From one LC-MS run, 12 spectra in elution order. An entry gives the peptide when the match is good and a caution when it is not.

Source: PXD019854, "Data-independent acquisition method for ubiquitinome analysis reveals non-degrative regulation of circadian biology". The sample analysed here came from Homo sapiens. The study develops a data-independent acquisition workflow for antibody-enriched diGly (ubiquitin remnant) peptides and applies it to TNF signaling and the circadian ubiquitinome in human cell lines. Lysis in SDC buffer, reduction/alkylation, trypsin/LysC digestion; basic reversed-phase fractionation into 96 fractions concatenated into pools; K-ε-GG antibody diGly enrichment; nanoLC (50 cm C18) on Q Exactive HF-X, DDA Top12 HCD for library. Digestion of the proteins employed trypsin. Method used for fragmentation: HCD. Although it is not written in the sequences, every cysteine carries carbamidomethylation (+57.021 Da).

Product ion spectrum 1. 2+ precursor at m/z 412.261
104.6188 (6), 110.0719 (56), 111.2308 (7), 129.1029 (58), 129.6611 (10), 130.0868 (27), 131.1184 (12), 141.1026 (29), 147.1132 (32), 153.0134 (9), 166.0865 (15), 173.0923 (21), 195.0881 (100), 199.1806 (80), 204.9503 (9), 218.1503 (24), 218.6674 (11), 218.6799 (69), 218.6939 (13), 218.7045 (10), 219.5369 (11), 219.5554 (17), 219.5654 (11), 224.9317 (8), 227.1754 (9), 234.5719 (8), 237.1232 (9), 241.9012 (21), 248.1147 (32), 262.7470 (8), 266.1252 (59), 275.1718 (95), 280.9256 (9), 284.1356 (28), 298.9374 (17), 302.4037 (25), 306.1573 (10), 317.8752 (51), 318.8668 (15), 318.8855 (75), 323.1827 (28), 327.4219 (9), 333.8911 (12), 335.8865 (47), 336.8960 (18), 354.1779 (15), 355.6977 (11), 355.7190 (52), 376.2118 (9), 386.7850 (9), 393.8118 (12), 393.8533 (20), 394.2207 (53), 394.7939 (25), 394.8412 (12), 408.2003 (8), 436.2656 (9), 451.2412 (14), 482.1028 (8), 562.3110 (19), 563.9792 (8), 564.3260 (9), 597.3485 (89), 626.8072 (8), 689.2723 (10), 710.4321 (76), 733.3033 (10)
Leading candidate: no reliable match

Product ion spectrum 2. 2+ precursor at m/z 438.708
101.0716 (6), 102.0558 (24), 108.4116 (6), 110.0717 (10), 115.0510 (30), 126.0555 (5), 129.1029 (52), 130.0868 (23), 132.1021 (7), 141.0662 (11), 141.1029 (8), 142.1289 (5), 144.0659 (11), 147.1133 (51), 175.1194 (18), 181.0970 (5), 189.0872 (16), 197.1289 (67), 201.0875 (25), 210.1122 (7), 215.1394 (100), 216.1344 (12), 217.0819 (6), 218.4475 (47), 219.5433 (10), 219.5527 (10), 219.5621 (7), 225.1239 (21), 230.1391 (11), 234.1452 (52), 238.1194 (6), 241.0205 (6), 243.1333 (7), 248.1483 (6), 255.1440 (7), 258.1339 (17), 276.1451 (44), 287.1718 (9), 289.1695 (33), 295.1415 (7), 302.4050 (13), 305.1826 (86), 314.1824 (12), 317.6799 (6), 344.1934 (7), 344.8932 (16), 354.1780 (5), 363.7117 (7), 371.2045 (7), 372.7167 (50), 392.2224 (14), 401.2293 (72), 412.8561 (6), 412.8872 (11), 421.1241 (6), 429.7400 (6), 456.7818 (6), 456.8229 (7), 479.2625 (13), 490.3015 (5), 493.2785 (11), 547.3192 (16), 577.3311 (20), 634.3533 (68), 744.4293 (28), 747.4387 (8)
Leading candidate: unknown

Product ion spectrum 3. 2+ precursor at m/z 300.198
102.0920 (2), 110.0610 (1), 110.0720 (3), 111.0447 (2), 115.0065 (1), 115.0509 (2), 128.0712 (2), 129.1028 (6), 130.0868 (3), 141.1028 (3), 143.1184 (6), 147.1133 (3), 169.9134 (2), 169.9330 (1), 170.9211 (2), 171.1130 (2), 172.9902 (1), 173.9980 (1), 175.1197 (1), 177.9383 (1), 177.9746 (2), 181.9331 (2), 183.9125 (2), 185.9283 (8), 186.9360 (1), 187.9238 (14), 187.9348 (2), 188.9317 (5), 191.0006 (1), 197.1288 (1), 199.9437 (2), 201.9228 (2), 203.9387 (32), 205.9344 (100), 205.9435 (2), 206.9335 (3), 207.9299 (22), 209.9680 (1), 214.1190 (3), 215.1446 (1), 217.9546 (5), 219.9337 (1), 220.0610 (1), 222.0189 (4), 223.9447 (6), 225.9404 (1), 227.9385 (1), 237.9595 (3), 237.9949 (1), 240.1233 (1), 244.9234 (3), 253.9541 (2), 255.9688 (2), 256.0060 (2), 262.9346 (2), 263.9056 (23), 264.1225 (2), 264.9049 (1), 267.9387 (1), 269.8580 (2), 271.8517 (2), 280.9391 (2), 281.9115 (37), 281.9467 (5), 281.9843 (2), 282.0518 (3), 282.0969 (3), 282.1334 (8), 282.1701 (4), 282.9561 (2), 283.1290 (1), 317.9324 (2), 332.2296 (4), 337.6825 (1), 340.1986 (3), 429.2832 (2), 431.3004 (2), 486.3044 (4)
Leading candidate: unidentified

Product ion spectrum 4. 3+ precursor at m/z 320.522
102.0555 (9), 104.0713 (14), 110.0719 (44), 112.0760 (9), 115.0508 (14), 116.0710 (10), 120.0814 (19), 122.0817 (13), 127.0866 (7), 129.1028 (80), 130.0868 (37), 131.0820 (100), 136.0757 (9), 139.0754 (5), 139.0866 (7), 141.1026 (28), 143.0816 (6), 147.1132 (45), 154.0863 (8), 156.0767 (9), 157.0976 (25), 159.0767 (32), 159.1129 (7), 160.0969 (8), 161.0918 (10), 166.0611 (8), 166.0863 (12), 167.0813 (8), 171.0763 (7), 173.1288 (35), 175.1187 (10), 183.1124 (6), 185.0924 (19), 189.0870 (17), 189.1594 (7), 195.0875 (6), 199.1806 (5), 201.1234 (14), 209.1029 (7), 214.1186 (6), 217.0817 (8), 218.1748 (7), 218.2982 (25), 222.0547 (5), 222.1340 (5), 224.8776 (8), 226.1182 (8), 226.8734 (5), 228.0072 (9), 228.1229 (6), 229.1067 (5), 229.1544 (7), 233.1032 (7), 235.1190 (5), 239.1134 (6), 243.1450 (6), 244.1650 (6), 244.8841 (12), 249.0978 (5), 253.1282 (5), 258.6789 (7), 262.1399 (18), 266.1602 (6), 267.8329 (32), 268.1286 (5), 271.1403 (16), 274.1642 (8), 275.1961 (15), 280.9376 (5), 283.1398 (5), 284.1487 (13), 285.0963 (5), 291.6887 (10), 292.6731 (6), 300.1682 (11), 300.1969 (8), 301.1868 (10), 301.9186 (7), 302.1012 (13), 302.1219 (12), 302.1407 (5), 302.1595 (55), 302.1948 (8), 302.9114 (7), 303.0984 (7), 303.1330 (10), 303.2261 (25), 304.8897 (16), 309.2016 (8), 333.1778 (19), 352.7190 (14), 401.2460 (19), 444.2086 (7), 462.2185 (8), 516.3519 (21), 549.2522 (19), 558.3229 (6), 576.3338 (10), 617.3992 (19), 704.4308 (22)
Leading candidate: none found

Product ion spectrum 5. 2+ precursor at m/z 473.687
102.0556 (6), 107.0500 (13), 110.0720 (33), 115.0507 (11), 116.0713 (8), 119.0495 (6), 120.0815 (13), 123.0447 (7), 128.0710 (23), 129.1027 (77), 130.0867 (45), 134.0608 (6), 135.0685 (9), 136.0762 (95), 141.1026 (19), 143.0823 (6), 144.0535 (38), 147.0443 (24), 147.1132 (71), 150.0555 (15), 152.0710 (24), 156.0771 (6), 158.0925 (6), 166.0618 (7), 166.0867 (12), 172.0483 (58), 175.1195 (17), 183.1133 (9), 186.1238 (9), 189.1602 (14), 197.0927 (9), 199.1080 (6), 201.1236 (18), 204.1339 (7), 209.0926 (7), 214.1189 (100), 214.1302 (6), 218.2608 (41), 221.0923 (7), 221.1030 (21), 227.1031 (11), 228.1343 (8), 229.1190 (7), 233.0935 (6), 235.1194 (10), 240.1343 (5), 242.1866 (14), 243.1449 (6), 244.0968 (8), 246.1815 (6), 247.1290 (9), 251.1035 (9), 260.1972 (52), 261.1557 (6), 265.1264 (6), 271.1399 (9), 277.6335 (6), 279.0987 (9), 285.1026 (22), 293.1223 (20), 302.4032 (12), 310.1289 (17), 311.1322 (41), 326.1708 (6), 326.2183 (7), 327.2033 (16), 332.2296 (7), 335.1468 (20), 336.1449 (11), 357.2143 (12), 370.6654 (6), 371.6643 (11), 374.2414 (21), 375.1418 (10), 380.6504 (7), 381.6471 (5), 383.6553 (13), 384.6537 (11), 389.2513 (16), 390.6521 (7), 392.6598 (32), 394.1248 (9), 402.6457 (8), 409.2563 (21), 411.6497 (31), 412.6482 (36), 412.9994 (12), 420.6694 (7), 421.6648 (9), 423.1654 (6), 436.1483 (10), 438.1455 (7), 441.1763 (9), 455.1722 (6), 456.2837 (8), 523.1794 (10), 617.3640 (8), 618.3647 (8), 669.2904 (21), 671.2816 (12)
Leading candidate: none found

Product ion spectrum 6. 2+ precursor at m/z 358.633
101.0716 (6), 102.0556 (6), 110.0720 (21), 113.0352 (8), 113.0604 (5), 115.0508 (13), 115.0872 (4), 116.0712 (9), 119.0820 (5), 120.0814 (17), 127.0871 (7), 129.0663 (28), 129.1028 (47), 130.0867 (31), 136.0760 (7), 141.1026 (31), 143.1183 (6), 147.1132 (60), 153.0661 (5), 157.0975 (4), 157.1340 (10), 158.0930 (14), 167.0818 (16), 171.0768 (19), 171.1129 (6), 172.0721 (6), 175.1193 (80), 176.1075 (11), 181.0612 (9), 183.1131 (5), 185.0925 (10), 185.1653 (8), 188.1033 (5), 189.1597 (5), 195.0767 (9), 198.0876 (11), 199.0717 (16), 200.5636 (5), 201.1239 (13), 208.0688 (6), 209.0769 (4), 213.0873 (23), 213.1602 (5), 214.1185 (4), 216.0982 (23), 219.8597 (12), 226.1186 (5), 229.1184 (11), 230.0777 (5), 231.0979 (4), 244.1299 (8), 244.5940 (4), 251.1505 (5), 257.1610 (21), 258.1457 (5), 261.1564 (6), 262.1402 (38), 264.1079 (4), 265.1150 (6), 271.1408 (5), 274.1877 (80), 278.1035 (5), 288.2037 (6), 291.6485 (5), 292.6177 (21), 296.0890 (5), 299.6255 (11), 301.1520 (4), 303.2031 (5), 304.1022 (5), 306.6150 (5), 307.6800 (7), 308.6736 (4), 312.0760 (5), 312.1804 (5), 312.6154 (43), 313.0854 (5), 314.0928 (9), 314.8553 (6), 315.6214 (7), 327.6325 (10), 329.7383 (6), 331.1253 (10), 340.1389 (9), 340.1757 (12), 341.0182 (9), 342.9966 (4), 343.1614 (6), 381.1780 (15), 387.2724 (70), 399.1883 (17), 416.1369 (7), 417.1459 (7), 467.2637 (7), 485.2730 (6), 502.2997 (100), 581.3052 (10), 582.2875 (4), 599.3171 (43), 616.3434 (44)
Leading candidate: no peptide assigned

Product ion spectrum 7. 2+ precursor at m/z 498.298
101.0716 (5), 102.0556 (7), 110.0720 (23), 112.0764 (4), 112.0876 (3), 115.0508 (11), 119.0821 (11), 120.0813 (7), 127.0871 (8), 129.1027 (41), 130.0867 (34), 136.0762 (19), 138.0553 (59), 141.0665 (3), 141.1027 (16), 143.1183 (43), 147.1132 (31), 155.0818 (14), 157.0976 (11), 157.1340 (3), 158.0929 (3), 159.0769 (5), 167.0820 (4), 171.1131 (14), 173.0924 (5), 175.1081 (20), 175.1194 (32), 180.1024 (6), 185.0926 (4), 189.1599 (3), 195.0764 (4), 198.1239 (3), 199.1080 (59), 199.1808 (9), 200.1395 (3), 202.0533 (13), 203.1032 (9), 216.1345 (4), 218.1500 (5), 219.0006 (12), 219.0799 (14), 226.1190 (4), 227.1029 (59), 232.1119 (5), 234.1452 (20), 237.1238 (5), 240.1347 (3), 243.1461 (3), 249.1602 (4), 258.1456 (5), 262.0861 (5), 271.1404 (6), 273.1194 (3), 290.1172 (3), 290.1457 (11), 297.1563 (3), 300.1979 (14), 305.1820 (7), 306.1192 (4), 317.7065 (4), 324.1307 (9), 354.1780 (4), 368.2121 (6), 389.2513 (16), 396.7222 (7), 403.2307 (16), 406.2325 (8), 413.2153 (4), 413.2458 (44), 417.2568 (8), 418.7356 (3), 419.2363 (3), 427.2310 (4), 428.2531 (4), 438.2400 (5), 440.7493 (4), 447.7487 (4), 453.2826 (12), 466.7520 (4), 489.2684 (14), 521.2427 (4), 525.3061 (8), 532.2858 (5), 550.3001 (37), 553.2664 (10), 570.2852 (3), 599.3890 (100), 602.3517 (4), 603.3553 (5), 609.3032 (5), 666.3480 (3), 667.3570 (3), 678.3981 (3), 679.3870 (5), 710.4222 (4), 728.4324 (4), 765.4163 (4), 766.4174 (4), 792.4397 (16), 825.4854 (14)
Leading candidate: AVPEPLK[GG]K, probability 75%; else another sequence or form, probability 25%
Interpreted peaks: E immonium 102.0556 | y1-H2O 129.1027 | y1-NH3 130.0867 | a2 143.1183 | y1 147.1132 | b2 171.1131 | y4++ 300.1979 | y2 389.2513 | y6++ 413.2458 | int. PLK[GG] 453.2826 | y4 599.3890 | y5-H2O 710.4222 | y5 728.4324 | y6 825.4854

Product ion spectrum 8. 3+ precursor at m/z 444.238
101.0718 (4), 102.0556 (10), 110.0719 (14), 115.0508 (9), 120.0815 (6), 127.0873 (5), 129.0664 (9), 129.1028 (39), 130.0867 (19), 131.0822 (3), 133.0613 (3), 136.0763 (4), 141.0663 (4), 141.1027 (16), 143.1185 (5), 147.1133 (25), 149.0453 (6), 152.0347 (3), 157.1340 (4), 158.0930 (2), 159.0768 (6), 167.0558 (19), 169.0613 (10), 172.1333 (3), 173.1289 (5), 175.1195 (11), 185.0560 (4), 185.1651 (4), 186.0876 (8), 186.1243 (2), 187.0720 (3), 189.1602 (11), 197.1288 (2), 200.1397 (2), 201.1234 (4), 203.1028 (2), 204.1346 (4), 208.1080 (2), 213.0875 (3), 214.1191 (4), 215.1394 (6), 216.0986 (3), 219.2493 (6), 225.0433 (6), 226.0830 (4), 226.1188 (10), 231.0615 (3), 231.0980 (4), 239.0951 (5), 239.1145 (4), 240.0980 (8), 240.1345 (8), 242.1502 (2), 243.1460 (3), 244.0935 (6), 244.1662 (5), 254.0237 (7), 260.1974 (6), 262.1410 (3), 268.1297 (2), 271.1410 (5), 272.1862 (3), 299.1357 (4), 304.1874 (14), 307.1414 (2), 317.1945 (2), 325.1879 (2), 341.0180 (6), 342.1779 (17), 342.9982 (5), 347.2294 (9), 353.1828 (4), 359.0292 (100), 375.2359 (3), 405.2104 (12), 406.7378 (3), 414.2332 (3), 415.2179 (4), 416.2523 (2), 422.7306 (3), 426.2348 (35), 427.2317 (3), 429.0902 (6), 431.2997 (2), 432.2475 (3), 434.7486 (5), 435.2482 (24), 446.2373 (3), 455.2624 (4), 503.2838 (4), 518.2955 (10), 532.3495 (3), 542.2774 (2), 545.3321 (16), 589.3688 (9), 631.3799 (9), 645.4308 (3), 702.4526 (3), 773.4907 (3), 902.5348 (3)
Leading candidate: GQNEEALK[GG]SLK, probability 90%
Interpreted peaks: Q immonium 101.0718 | E immonium 102.0556 | y1-H2O 129.1028 | y1-NH3 130.0867 | y1 147.1133 | a2 158.0930 | b2-NH3 169.0613 | b2 186.0876 | y2 260.1974 | y3 347.2294 | y4 589.3688 | y5 702.4526 | y6 773.4907 | y7 902.5348

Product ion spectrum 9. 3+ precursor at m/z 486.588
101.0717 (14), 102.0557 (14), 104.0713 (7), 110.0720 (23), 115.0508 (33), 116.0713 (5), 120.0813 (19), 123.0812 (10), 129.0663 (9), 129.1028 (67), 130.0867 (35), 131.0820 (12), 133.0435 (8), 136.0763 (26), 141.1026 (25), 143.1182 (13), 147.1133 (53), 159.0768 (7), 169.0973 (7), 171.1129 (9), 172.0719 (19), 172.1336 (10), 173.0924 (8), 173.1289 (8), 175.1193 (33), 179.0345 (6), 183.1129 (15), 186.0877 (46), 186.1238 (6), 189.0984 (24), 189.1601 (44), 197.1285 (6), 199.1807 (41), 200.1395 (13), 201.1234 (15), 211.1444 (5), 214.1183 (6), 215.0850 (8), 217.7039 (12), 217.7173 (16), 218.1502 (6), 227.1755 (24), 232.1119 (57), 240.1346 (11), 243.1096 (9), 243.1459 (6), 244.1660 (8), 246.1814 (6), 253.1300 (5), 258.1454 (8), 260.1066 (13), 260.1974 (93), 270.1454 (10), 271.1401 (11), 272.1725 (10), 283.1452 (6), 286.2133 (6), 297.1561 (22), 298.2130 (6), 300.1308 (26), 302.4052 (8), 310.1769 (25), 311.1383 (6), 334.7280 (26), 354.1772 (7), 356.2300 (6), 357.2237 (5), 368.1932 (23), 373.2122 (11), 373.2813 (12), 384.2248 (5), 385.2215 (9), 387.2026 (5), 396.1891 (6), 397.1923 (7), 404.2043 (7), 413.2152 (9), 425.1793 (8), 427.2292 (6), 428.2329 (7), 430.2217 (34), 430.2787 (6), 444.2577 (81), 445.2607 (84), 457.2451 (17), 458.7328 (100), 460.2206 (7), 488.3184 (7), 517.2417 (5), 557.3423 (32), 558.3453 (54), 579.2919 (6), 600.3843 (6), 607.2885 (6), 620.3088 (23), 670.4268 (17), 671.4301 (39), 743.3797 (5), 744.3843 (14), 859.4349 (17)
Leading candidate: none found
Some peaks fit a peptide that may have been co-isolated: GGGQIIPTAR/2 at m/z 485.28, with b2 115.0508 | b3 172.0719 | y1 175.1193 | b4 300.1308 | b5 413.2152 | y4 444.2577 | y5 557.3423 | y6 670.4268

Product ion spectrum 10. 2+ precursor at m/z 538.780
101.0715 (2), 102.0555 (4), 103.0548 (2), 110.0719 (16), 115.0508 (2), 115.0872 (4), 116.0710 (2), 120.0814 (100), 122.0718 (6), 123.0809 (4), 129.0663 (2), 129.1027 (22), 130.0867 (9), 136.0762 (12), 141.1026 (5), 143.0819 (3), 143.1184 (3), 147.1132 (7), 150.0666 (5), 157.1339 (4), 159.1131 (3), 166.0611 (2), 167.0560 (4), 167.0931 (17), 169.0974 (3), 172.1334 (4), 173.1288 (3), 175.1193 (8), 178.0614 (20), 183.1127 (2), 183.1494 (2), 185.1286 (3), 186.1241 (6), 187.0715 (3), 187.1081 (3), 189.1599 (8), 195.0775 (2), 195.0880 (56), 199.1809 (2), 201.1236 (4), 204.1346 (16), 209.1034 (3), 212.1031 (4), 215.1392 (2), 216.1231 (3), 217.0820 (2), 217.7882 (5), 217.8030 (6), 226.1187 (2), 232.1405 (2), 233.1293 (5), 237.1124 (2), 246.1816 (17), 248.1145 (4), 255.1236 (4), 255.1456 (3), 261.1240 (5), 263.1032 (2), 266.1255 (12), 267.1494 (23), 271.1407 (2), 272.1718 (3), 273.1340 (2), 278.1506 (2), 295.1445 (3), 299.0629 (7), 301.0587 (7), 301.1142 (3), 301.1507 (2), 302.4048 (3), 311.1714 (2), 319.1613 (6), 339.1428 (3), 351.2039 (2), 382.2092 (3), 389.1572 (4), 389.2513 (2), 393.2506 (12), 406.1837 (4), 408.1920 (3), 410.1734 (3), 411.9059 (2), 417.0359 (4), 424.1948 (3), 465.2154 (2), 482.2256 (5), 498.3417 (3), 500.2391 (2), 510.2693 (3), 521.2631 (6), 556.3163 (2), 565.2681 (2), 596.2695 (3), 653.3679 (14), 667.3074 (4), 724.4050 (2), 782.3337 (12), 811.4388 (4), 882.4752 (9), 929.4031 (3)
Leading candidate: unknown

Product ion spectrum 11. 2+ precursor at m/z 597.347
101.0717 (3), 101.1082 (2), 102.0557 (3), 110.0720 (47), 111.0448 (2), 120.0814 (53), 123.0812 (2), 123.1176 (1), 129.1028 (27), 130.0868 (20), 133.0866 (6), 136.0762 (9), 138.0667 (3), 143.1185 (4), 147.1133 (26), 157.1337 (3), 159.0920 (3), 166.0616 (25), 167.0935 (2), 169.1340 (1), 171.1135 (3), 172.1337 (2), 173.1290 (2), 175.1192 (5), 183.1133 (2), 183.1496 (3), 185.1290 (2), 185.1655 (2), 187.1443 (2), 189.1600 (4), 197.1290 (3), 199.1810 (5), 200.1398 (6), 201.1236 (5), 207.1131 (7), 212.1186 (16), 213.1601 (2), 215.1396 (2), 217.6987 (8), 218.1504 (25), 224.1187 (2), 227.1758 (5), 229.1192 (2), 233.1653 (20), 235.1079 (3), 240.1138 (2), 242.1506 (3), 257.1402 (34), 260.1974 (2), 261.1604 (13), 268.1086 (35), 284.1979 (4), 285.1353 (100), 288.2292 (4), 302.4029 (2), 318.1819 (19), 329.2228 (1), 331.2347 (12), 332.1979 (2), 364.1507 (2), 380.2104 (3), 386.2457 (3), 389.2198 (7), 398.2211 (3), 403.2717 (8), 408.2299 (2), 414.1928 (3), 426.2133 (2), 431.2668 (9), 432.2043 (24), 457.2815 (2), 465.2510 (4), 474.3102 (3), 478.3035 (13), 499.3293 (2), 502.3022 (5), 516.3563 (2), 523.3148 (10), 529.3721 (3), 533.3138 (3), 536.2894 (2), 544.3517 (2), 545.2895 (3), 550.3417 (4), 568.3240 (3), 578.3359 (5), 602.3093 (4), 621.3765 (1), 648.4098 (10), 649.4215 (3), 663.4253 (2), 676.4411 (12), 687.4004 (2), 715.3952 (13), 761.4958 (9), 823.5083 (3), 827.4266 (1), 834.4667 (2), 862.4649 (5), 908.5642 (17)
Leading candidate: no peptide assigned

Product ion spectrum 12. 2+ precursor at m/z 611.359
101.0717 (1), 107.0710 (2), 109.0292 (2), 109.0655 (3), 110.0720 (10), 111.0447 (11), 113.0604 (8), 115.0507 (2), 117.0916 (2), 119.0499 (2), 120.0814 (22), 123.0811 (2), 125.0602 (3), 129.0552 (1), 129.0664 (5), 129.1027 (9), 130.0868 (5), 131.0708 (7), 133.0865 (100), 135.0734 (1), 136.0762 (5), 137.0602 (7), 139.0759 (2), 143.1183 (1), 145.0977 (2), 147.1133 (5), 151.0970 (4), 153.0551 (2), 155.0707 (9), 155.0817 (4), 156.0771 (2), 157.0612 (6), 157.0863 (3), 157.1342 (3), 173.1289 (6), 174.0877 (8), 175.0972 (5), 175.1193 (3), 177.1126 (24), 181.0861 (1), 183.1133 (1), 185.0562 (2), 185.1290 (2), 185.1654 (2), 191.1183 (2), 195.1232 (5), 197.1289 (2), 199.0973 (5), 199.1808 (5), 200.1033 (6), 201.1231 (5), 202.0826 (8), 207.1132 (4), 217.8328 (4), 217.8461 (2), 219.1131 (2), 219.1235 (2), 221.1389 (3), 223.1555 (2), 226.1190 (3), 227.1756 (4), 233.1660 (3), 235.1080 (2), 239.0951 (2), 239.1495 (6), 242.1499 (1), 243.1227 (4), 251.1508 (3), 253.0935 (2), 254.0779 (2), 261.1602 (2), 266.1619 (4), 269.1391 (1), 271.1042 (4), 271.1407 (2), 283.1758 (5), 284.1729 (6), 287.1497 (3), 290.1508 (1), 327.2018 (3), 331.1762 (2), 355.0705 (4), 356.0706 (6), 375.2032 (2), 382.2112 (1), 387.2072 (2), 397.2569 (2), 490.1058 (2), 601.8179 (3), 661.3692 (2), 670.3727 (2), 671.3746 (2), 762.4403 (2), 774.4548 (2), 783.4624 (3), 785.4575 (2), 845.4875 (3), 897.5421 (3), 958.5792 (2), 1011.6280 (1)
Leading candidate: unassigned